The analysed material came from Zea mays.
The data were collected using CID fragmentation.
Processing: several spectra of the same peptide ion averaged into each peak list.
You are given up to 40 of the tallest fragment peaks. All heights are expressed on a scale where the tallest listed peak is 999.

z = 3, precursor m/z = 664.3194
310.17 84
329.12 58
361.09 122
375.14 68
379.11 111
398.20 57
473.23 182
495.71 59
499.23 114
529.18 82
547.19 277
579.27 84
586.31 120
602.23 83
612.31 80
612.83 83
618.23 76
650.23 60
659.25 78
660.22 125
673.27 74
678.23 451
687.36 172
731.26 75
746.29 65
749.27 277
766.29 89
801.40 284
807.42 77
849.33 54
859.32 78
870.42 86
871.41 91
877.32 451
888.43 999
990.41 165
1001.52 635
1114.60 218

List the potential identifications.
MSC(cam)PAMAQLLSNTLYYK (firm)

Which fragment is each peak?
y2 +YK (310.17), y3 +Y (473.23), y4 +L (586.31), y5 +T (687.36), y6 +N (801.40), y7 +S (888.43), y8 +L (1001.52), y9 +L (1114.60), b3 +MSC(cam) (379.11), b5 +PA (547.19), b6 +M (678.23), b7 +A (749.27), b8 +Q (877.32), b9 +L (990.41), y7-H2O (870.42), y7-NH3 (871.41), y10-H2O(2+) (612.83), b3-H2O (361.09), b5-H2O (529.18), b6-H2O (660.22), b7-H2O (731.26), b8-H2O (859.32), a6 (650.23), a8 (849.33), C(cam)PA internal (329.12), PAMAQ internal (499.23), PAMAQL internal (612.31)

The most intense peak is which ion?
For m/z 888.43, the assignment is y7: the last 7 residues (SNTLYYK), charge 1+.

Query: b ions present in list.
b3, b5, b6, b7, b8 and b9.

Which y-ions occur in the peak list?
y2, y3, y4, y5, y6, y7, y8 and y9.